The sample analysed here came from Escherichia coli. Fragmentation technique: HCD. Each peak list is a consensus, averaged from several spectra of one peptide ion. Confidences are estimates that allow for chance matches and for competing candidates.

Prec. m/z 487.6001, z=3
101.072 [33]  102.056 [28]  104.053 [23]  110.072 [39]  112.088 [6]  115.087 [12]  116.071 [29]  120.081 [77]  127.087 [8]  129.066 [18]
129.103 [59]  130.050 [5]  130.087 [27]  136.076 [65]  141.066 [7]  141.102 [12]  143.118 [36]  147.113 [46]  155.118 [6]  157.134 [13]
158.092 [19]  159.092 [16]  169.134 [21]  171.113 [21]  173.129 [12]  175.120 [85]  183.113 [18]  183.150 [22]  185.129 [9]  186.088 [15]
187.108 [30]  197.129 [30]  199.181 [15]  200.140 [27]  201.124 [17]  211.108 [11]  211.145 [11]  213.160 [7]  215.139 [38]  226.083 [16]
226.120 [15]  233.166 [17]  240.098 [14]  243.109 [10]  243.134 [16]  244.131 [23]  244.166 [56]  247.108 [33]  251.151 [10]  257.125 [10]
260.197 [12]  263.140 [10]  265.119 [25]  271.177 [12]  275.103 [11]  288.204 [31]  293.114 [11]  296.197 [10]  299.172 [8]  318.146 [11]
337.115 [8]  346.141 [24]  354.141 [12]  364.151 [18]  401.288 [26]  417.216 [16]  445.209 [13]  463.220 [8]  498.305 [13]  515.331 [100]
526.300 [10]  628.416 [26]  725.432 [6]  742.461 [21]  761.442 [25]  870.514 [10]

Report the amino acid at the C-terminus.
Arginine, R.

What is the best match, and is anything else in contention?
- EYAVQQNINILR (prob. 99%)

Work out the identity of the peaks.
175.120 = y1, 288.204 = y2, 401.288 = y3, 515.331 = y4, 628.416 = y5, 742.461 = y6, 870.514 = y7, 293.114 = b2, 364.151 = b3, 463.220 = b4, 158.092 = y1-NH3, 271.177 = y2-NH3, 498.305 = y4-NH3, 725.432 = y6-NH3, 275.103 = b2-H2O, 346.141 = b3-H2O, 445.209 = b4-H2O, 102.056 = a1, 265.119 = a2, 299.172 = internal AVQ, 101.072 = immonium Q, 112.088 = immonium R-NH3, 136.076 = immonium Y

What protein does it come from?
Protein translocase subunit SecD (secD, P0AG90), residues 224 to 235.

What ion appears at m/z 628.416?
Peak m/z 628.416 -> y5: the last 5 residues (INILR), charge 1+.